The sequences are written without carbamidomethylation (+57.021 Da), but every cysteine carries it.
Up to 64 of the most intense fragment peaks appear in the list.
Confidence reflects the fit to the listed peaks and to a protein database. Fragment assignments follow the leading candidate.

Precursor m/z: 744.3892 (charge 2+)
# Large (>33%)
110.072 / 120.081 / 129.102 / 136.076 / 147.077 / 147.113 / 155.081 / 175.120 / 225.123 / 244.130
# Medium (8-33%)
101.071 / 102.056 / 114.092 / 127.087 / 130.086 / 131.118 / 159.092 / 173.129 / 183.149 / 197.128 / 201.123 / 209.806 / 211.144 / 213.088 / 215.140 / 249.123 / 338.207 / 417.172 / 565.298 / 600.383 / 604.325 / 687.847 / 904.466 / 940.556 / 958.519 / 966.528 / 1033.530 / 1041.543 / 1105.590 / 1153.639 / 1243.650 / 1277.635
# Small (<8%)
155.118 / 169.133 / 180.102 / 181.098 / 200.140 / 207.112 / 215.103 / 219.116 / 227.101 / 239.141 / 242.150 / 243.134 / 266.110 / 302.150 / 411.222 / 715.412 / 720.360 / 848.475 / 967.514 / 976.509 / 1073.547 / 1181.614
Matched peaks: y1 +K 147.113 | y6 604.325 | y10 958.519 | y11 +D 1073.547 | y13 +GF 1277.635 | y14²⁺ +P 687.847 | b2 +IP 211.144 | y1-H2O 129.102 | y1-NH3 130.086 | a2 183.149 | F immonium 120.081
Suggested sequence: IPGFDGPTVDASALK (fairly confident)
PTMs: none
Monoisotopic mass: 1486.7668 Da
Error: -2.0 ppm
Intensity explained: 24%
Bond coverage: 6 of 14
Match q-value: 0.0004
Protein: Uncharacterized protein (PTTT1_LOCUS10955, A0A8J9X4E1)

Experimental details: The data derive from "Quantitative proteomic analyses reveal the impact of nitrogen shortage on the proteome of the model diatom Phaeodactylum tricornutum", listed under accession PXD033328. Sample organism: Phaeodactylum tricornutum. Recorded for this sample: strain: Pt1 CCMP2561; material: cells; time: 7 days. Protein digestion was performed with trypsin. Acquisition: HCD on Q Exactive HF.